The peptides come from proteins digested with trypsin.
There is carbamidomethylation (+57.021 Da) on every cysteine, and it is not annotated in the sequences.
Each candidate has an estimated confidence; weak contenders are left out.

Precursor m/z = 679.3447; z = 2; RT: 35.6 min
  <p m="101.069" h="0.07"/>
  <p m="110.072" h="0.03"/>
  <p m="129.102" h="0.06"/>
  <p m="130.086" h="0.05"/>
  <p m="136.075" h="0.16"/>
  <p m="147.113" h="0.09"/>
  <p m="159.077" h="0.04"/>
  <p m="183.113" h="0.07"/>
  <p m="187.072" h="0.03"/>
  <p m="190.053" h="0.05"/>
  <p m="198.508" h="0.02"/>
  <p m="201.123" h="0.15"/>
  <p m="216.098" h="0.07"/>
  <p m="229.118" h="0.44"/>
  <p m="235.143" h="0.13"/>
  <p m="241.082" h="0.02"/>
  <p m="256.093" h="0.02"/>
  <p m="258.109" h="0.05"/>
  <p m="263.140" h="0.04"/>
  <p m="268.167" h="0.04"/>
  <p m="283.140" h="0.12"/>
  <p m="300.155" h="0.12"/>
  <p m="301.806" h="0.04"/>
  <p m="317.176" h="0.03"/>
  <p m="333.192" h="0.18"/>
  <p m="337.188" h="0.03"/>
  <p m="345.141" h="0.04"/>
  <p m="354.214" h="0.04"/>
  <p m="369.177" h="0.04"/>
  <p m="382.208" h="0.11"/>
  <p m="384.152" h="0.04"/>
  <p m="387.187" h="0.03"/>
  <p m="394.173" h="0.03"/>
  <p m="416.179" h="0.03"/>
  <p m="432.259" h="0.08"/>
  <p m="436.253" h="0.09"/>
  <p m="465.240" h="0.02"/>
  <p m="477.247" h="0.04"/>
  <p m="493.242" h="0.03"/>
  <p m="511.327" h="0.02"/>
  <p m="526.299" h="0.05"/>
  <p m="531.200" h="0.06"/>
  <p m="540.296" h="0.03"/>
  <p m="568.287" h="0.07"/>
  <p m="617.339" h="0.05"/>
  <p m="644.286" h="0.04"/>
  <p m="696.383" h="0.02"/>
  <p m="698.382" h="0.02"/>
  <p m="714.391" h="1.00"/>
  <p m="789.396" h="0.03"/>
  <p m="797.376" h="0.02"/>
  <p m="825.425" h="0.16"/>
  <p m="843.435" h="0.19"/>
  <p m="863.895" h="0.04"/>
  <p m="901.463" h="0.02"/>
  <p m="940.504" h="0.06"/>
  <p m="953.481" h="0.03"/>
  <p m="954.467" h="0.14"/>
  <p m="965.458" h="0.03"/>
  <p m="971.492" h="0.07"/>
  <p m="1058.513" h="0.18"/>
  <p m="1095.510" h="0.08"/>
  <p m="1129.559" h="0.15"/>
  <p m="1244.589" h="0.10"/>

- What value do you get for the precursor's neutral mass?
  Mass (neutral) 1356.675 Da, computed as (m/z − 1.00728) × 2.

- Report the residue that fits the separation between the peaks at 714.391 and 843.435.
  The gap comes to 129.044. The residue that fits is glutamate (E), residue mass 129.043.

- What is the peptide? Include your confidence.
  IDASQEPGQVWK, probability 99%

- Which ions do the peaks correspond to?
  y(1) at 147.113, y(2) at 333.192, y(3) at 432.259, y(5) at 617.339, y(6) at 714.391, y(7) at 843.435, y(8) at 971.492, y(10) at 1129.559, y(11) at 1244.589, b(2) at 229.118, b(3) at 300.155, b(4) at 387.187, b(6) at 644.286, y(1)-18 at 129.102, y(1)-17 at 130.086, y(7)-18 at 825.425, y(8)-18 at 953.481, y(8)-17 at 954.467, y(8)-18^2+ at 477.247, b(4)-18 at 369.177, a(2) at 201.123, internal AS at 159.077, internal DA at 187.072, internal SQ at 216.098, internal QE at 258.109, internal PGQ at 283.140, internal SQE at 345.141, internal PGQV at 382.208, internal ASQE at 416.179, internal PGQVW at 568.287, Imm-Q at 101.069

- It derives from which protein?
  Adenylate kinase (ADK1, A0A8S9A1C4), residues 236 to 247.

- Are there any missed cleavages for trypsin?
  None were missed.

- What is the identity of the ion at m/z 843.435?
  Peak at m/z 843.435, assigned y(7): the last 7 residues (EPGQVWK), charge 1+.